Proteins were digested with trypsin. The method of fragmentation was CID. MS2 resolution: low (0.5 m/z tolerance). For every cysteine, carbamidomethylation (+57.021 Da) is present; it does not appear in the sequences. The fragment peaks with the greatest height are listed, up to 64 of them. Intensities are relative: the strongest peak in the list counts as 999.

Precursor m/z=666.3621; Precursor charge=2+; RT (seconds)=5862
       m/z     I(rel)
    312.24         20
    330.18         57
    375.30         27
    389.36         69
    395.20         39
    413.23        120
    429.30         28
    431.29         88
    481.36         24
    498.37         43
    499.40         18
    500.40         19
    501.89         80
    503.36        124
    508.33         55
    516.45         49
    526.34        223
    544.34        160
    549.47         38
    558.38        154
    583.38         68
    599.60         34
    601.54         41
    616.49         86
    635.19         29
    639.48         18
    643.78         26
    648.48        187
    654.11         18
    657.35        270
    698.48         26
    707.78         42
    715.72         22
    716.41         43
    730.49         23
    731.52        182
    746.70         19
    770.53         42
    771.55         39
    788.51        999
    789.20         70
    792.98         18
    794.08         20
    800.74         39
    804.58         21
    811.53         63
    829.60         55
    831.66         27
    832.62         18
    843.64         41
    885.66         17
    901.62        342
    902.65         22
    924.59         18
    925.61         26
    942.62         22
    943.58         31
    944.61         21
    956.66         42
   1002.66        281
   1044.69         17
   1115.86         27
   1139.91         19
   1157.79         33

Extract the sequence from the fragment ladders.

The precursor appears at m/z 666.3621 with charge 2+; its neutral mass is 1330.710 Da.

y series | from C-terminus | start H2O + H+ (19.018):
y ion 389.36: +370.34 = a stretch that the mass alone does not identify
y ion 503.36: +114.00 = N
y ion 616.49: +113.13 = L/I
y ion 731.52: +115.03 = D
y ion 788.51: +56.99 = G
y ion 901.62: +113.11 = L/I
y ion 1002.66: +101.04 = T
y ion 1115.86: +113.20 = L/I
MH+ - last y ion: 215.86 = tentatively D + T, or E + S, order unknown

b series | from N-terminus | start H+ (1.007):
b ion 330.18: +329.17 = a stretch that the mass alone does not identify
b ion 431.29: +101.11 = T
b ion 544.34: +113.05 = L/I
b ion 601.54: +57.20 = G
b ion 716.41: +114.87 = D
b ion 829.60: +113.19 = L/I
b ion 943.58: +113.98 = N
b ion 1044.69: +101.11 = T
b ion 1157.79: +113.10 = L/I
Delta (MH+ - H2O - last b): 155.92 = R

The steps fix [215.86]LTLGDLNTLR, where a mass stands for residues that they leave open. L stands for leucine or isoleucine, which have the same mass.

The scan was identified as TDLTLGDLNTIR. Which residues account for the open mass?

215.86 Da is TD, whose residues add up to 216.075.
Its calculated mass is 1330.709 Da, and the precursor gives 1330.710.

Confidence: very strong
Fragment annotation:
y3	389.36
y4	503.36
y5	616.49
y6	731.52
y7	788.51
y8	901.62
y9	1002.66
y9++	501.89
y10	1115.86
y10++	558.38
b3	330.18
b4	431.29
b5	544.34
b6	601.54
b7	716.41
b8	829.60
b9	943.58
b10	1044.69
b11	1157.79
y7-H2O	770.53
b3-H2O	312.24
b4-H2O	413.23
b5-H2O	526.34
b6-H2O	583.38
b7-H2O	698.48
b8-H2O	811.53
b9-H2O	925.61
a5	516.45
precursor-H2O++	657.35
y8 M+1	902.65
b9 M+1	944.61